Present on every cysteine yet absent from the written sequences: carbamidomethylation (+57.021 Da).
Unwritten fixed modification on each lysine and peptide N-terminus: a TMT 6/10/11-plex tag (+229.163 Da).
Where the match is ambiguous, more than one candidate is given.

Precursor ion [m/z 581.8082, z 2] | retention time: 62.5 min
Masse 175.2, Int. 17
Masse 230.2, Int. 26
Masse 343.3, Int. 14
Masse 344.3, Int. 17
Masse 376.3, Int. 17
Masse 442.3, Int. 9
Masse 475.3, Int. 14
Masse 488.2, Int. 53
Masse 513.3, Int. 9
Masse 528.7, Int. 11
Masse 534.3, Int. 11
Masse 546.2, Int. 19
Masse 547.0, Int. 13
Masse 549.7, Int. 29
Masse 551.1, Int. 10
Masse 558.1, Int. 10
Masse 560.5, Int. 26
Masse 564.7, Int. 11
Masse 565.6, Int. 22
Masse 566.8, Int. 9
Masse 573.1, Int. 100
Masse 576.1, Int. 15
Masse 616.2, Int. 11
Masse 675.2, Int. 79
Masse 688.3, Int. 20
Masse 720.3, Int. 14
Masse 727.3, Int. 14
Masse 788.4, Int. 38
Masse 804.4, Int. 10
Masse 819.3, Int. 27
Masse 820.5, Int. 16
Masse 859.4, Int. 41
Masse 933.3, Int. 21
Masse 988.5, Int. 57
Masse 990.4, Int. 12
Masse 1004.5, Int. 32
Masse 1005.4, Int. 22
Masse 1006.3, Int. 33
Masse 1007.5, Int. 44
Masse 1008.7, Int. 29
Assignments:
y1 +R: 175.2
y4 +LAE: 488.2
y6 +AE: 688.3
y7 +M: 819.3
b2 +NM: 475.3
b3 +A: 546.2
b4 +E: 675.2
b5 +L: 788.4
b6 +A: 859.4
b7 +E: 988.5
precursor-H2O 2+: 573.1
y7 iso1: 820.5
Peptide call: NMAELAER, 99%
PTMs: only the fixed ones
Elemental formula: C45[13C]4H84N13[15N]O16S
Monoisotopic mass: 1161.6015 Da
Precursor mass error: +0.3 ppm
Backbone bonds with an ion: 7 of 7
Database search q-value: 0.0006
Source protein: UTP--glucose-1-phosphate uridylyltransferase (PAPYR_4416, A0ABQ8UMH6)
Residues: 843-850
Order taken from the database: none

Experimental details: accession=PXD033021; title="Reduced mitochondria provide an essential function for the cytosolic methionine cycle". The sample was obtained from Paratrimastix pyriformis. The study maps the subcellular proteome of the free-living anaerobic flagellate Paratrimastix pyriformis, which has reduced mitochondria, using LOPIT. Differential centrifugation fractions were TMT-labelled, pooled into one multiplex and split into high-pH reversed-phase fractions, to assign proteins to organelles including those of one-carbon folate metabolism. Experimental condition: material: cells; tmt channels: differential centrifugation subcellular fractions (LOPIT). Digestion enzyme: trypsin. Recorded with CID fragmentation (instrument: Orbitrap Fusion). Expect fragment mass errors of up to 0.5 m/z.